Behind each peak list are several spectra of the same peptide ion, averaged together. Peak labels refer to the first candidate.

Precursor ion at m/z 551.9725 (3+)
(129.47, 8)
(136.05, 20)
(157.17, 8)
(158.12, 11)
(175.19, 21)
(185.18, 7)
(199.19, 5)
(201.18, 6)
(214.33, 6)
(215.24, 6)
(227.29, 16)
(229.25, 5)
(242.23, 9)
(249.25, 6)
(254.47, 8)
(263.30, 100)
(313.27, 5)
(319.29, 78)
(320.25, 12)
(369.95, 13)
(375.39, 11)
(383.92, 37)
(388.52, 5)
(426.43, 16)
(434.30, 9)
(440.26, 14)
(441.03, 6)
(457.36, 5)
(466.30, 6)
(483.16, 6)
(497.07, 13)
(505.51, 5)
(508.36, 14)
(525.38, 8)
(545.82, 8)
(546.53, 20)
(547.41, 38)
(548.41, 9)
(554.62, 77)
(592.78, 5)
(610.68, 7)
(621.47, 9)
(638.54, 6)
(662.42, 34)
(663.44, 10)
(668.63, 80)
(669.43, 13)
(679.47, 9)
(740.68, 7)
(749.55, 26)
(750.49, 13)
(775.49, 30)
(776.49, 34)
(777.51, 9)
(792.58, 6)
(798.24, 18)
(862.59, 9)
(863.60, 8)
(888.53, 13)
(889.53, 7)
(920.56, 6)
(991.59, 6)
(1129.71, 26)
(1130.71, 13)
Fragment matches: {"y1-H2O or b2^2": 157.17, "y1-NH3": 158.12, "y1": 175.19, "y2-NH3": 215.24, "b4^2": 263.30, "b2": 313.27, "y3": 319.29, "b9^3": 369.95, "b6^2": 383.92, "y7^2": 388.52, "y4": 434.30, "b8^2": 497.07, "b4-NH3": 508.36, "b4": 525.38, "y5": 547.41, "y5 iso1": 548.41, "b9^2": 554.62, "b5-NH3": 621.47, "b5": 638.54, "y6": 662.42, "y6 iso1": 663.44, "b11^2": 668.63, "y13^2 or b6-NH3": 749.55, "y7": 775.49, "b7-NH3": 862.59, "y8": 888.53, "y8 iso1": 889.53, "y10": 1129.71, "y10 iso1": 1130.71}
Best hit: RRPDLQILDLDSGR (prob. 0.99)
Modified residues: none; Intensity explained: 68%; Order taken from the database: P3-D4, S12-G13

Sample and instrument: Source species: Zea mays. Method used for fragmentation: HCD. Fragment m/z values are accurate only to about 0.5.